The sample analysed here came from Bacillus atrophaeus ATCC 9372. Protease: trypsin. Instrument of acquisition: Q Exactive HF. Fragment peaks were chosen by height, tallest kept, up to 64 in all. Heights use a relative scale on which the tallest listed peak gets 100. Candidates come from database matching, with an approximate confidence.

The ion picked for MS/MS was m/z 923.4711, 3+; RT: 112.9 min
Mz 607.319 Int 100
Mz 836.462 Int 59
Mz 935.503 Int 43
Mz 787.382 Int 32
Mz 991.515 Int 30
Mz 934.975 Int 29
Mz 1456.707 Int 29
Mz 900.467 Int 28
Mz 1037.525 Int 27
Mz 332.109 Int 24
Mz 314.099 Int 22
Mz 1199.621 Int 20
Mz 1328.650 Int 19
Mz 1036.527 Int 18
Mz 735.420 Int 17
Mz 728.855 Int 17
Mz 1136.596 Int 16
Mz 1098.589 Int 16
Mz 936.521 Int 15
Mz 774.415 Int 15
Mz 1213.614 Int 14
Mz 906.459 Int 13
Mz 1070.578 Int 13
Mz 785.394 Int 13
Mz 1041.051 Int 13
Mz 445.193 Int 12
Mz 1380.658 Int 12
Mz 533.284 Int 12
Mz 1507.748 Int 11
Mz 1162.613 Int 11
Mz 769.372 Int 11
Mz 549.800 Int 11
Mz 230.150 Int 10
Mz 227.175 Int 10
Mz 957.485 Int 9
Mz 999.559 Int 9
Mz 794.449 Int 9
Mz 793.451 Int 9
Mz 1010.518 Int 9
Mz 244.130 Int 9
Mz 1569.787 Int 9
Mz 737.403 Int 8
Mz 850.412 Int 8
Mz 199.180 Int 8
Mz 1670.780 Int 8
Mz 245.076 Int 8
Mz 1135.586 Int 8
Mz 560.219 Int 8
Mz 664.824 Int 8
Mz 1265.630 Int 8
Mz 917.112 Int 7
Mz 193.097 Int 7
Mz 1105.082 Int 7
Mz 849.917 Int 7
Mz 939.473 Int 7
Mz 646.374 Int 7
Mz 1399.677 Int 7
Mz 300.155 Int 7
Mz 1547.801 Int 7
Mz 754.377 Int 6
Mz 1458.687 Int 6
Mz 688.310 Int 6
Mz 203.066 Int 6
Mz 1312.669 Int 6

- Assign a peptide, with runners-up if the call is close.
  DSEIDKVIGLELGADDYVTKPFSTR
How sure: 0.99

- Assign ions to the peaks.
  203.066,b_2
230.150,int TK
244.130,int DK
300.155,int GLE
314.099,b_3-H2O
332.109,b_3
445.193,b_4
549.800,y_9^2
560.219,b_5
607.319,y_5
664.824,y_11^2
688.310,b_6
728.855,y_13^2
735.420,y_6
769.372,b_7-H2O
785.394,y_14^2
787.382,b_7
836.462,y_7
849.917,y_15^2
850.412,y_15^2 M+1
900.467,b_8
906.459,y_16^2
934.975,y_17^2
939.473,b_9-H2O
957.485,b_9
991.515,y_18^2
1041.051,y_19^2
1070.578,b_10
1098.589,y_9
1105.082,y_20^2
1162.613,y_21^2
1199.621,b_11
1213.614,y_10
1328.650,y_11
1399.677,y_12
1456.707,y_13
1569.787,y_14
Probable second peptide in the scan: GYDEDEVNEFLMQVR, charge 2, m/z 922.41; its peaks: y_4 533.284, y_5 646.374, y_8 1036.527, y_9 1135.586